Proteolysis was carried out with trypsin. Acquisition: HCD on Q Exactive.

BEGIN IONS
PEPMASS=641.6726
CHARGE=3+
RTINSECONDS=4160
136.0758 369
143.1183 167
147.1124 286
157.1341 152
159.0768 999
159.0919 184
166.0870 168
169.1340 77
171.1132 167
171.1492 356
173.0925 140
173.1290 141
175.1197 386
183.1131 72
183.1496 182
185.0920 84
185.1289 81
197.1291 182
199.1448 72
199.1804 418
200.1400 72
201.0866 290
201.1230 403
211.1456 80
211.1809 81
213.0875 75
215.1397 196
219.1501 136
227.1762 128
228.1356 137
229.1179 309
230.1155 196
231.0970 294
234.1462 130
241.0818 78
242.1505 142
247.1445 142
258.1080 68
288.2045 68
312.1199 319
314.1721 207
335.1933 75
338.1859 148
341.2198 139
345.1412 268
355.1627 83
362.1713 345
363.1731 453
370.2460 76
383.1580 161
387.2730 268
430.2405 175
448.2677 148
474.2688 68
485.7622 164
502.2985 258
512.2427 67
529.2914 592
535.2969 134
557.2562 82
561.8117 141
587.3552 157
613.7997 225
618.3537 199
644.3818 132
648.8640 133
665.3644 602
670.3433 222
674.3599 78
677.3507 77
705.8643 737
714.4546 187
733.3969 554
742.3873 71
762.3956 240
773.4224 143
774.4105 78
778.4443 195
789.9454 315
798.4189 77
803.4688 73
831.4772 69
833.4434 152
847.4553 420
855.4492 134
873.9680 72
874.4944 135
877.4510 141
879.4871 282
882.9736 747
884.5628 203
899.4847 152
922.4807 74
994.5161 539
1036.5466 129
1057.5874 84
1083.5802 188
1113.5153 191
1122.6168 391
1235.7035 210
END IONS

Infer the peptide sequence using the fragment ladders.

In neutral form, the 3+ precursor at m/z 641.6726 has a mass of 1921.996 Da.

Series: y; read from: C-terminus; start: water plus a proton (19.018):
y1 175.1197: +156.1019 = R
y2 288.2045: +113.0848 = L/I
y3 387.2730: +99.0685 = V
y4 502.2985: +115.0255 = D
y5 665.3644: +163.0659 = Y
y6 778.4443: +113.0799 = L/I
y7 879.4871: +101.0428 = T
y8 994.5161: +115.0290 = D
y9 1122.6168: +128.1007 = K
y10 1235.7035: +113.0867 = L/I
Last y ion to whole peptide (MH+): 687.30 = residues not identified by this step

b series from the N-terminal end, starting value H+ (1.007):
b2 159.0768: +158.0695 = possibly A + S, or G + T (order not shown)
b3 230.1155: +71.0387 = A
b4 345.1412: +115.0257 = D

From b 345.1412, y 1235.7035 and the neutral mass: 343.17 = residues not identified by this step

The steps fix <158.0695>AD<343.17>LKDTLYDVLR, where a mass stands for residues that they leave open. L stands for leucine or isoleucine, which have the same mass.

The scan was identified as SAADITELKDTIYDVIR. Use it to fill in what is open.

158.0695: SA, 158.069 by calculation
343.17: ITE, 343.174 by calculation
Peptide mass: 1922.000 Da (calculated).

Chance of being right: 99%
Ions assigned: 136.0758 Imm-Y; 159.0768 b2; 175.1197 y1; 230.1155 b3; 258.1080 int AAD; 288.2045 y2; 345.1412 b4; 370.2460 y3-NH3; 387.2730 y3; 502.2985 y4; 561.8117 y9++; 618.3537 y10++; 665.3644 y5; 674.3599 y11-NH3++; 733.3969 y12++; 778.4443 y6; 789.9454 y13++; 847.4553 y14++; 873.9680 y15-H2O++; 879.4871 y7; 882.9736 y15++; 994.5161 y8; 1122.6168 y9; 1235.7035 y10